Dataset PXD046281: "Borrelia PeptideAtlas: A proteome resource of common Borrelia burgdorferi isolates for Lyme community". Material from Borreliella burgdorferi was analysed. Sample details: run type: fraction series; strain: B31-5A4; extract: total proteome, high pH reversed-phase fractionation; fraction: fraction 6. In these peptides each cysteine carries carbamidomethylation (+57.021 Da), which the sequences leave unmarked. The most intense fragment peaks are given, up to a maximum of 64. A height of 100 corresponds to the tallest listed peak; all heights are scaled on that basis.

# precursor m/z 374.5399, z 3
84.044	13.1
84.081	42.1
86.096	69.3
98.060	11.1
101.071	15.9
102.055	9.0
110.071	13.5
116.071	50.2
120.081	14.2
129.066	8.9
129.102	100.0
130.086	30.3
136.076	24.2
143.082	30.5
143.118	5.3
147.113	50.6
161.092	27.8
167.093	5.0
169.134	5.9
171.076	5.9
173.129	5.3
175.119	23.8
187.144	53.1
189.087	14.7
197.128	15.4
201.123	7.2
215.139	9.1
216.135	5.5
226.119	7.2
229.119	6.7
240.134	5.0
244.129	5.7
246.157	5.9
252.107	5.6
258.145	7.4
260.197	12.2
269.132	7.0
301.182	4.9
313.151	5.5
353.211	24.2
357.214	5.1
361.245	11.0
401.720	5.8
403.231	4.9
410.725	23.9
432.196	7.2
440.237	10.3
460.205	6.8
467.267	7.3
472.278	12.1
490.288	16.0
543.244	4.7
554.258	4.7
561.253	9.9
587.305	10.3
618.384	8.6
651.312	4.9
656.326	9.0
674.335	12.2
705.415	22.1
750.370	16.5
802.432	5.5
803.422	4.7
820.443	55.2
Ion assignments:
147.11 → y(1) +K
260.20 → y(2) +I
361.25 → y(3) +T
490.29 → y(4) +E
618.38 → y(5) +K
705.42 → y(6) +S
353.21 → y(6)^2
820.44 → y(7) +N[+0.9840]
410.73 → y(7)^2
467.27 → y(8)^2 +L
189.09 → b(2) +ST
129.10 → y(1)-H2O
130.09 → y(1)-NH3
472.28 → y(4)-H2O
301.18 → y(5)-NH3^2
802.43 → y(7)-H2O
803.42 → y(7)-NH3
401.72 → y(7)-H2O^2
171.08 → b(2)-H2O
161.09 → a(2)
460.21 → int N[+0.9840]SKE
84.04 → E-H2O immonium
84.08 → K-NH3 immonium
86.10 → L/I immonium
102.06 → E immonium
Candidate: STLN[+0.9840]SKETIK
Match confidence: 0.99
Modifications: deamidation on N4; Theoretical neutral mass: 1120.5976 Da; Precursor error: +0.3 ppm; Share of listed intensity explained: 56%; Order taken from the database: S1-T2